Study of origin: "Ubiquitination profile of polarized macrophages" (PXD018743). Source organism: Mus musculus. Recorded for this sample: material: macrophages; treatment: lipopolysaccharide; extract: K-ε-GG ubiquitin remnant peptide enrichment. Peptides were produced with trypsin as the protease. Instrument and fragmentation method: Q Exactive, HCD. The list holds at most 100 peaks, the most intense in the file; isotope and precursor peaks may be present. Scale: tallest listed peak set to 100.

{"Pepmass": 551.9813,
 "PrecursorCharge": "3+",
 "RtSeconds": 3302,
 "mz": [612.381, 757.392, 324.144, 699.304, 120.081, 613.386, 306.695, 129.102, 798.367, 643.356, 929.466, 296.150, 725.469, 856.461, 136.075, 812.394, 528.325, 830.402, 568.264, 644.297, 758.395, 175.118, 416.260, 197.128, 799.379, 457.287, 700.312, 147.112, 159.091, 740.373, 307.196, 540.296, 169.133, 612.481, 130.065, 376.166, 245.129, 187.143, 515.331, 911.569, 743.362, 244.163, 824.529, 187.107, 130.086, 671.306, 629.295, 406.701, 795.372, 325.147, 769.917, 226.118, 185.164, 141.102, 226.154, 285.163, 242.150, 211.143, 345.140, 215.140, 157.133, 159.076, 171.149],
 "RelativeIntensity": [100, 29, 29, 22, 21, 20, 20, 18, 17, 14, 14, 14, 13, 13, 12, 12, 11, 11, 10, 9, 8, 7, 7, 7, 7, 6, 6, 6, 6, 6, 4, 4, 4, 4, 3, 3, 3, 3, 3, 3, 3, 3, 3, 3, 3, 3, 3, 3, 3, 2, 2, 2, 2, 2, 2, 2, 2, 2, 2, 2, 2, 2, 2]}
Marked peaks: 175.12 -> y1 +R, 416.26 -> y3 +LQ, 515.33 -> y4 +V, 612.38 -> y5 +P, 306.70 -> y5 2+, 725.47 -> y6 +I, 824.53 -> y7 +V, 911.57 -> y8 +S, 644.30 -> b6, 743.36 -> b7 +V, 830.40 -> b8 +S, 929.47 -> b9 +V, 812.39 -> b8-H2O, 406.70 -> b8-H2O 2+, 159.08 -> internal SA, 169.13 -> internal PV-CO, 187.11 -> internal VS, 197.13 -> internal PV, 211.14 -> internal IP, 242.15 -> internal LQ, 345.14 -> internal SADA, 307.20 -> y5 2+ isotope, 613.39 -> y5 isotope
First choice: GK(+114.04)SADAVSVIPVLQR
Estimated confidence: very high
Modified residues: a diglycine remnant of ubiquitin on K2 | Monoisotopic mass: 1652.9210 Da | Error: +0.7 ppm | Intensity explained: 45% | Protein's organism: Mus musculus | Measured neutral mass: 1652.922 Da
Probable second peptide in the scan: HWPFMVVNDAGRPK [z=3] - 147.11 -> y1, 244.16 -> y2, 324.14 -> b2, 457.29 -> y4, 528.33 -> y5, 568.26 -> b4, 699.30 -> b5, 757.39 -> y7, 856.46 -> y8